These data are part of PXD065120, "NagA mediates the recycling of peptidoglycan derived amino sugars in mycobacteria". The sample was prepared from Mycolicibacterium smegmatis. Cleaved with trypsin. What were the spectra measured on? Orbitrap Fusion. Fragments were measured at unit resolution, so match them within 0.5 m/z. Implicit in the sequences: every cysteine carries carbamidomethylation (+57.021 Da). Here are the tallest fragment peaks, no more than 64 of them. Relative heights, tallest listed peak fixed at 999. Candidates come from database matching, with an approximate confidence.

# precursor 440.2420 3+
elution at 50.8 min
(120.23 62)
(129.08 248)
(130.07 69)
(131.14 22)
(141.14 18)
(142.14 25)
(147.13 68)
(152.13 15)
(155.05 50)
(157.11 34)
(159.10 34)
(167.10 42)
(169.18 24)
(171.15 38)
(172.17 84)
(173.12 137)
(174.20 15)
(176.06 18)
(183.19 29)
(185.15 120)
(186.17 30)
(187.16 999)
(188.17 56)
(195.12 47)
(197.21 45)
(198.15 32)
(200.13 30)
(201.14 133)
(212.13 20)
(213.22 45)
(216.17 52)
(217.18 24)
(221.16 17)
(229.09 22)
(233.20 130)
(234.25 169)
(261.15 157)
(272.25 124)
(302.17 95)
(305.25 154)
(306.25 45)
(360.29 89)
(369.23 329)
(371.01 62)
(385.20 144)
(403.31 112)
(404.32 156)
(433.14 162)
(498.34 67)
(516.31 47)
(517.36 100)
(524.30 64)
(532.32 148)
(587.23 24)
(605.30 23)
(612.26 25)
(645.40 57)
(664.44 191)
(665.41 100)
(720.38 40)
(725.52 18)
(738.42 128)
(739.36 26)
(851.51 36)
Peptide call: DLGHTVDLVPPR
Match probability: 0.99
Monoisotopic mass: 1317.7041 Da | Error: +0.1 ppm | Bond coverage: 6 of 11
Ions assigned:
272.25: y2
369.23: y3
185.15: y3++
517.36: y9++
229.09: b2
738.42: b7
851.51: b8
720.38: b7-H2O
201.14: a2
739.36: b7 13C